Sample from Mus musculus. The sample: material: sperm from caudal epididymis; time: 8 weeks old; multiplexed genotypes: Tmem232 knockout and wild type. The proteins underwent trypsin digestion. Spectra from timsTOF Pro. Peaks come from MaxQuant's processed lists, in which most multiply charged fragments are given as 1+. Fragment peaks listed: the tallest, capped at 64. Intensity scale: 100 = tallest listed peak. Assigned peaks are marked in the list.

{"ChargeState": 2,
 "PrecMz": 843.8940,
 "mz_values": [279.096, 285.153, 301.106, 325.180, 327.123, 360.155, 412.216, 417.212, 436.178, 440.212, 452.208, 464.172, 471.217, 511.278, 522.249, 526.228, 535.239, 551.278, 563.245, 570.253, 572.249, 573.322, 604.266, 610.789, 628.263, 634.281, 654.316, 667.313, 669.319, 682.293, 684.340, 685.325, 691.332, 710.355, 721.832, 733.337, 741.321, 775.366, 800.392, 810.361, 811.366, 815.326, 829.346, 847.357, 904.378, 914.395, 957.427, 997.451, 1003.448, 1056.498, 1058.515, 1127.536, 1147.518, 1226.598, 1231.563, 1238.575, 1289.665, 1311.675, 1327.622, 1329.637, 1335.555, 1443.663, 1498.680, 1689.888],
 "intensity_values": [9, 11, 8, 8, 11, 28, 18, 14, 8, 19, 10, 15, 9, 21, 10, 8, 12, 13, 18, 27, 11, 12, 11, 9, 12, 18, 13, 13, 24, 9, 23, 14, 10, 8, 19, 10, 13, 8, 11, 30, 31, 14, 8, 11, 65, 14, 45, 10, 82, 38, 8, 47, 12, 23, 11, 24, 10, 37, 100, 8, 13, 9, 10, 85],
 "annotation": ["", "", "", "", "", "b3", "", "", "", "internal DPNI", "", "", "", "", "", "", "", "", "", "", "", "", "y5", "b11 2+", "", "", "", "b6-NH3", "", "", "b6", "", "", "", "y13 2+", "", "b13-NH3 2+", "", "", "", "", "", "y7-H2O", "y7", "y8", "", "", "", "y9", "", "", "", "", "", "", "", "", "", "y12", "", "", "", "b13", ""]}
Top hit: IMDPNIVGNEHYDVA
How sure: 0.99
Alternatives: n/a
Mods: none
Elemental formula: C73H111N19O25S
Precursor error: +0.9 ppm
Explained intensity: 32%
Backbone bonds with an ion: 8 of 14
Source protein: ATP synthase F(1) complex catalytic subunit beta, mitochondrial (Atp5f1b, P56480)
Species: Mus musculus
Precursor neutral mass: 1685.773 Da
Cleavage: one end was not made by the enzyme
Order not shown by the fragments: I1-M2, P4-I6, N9-E10, Y12-D13, V14-A15